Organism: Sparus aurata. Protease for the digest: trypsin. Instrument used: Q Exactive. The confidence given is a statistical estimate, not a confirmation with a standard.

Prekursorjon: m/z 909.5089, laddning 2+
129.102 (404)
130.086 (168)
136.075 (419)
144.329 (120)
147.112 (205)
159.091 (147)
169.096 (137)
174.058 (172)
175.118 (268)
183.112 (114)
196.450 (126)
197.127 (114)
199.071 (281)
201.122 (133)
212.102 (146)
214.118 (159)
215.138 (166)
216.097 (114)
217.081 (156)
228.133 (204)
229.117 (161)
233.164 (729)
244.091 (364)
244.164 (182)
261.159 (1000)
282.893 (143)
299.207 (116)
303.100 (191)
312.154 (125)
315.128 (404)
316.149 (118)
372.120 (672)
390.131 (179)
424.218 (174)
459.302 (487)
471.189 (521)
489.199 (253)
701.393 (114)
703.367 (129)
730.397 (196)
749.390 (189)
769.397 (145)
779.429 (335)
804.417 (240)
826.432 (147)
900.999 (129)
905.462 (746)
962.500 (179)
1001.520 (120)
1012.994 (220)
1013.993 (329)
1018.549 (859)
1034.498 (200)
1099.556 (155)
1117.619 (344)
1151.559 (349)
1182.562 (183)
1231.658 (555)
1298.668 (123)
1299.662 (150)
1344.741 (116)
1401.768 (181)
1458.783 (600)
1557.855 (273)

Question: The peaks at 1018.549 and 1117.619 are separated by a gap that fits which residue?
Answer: Delta = 99.070; match: valine (V) (residue mass 99.068).

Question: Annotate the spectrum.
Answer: 129.102: y1-H2O, 130.086: y1-NH3, 147.112: y1, 197.127: internal LT-H2O, 214.118: internal NV, 215.138: internal LT, 228.133: internal LN, 233.164: a2, 261.159: b2, 459.302: y4, 701.393: b7, 703.367: y6, 779.429: y15²⁺, 804.417: y7, 900.999: parent-NH3²⁺, 905.462: y8, 1001.520: y9-NH3, 1018.549: y9, 1117.619: y10, 1231.658: y11, 1344.741: y12, 1401.768: y13, 1458.783: y14, 1557.855: y15

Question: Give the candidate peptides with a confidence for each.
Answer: LFVGGLNVLTTEDGVRK [0.99]

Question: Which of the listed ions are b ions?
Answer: b2 and b7.

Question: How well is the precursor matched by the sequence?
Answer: The mass error is -0.8 ppm, as the calculated m/z is 909.5096.

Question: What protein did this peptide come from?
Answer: RRM domain-containing protein (A0A671Y6Y4), residues 8 to 24.

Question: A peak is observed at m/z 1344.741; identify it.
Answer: Assignment for m/z 1344.741: y12, i.e. the last 12 residues (LNVLTTEDGVRK), charge 1+.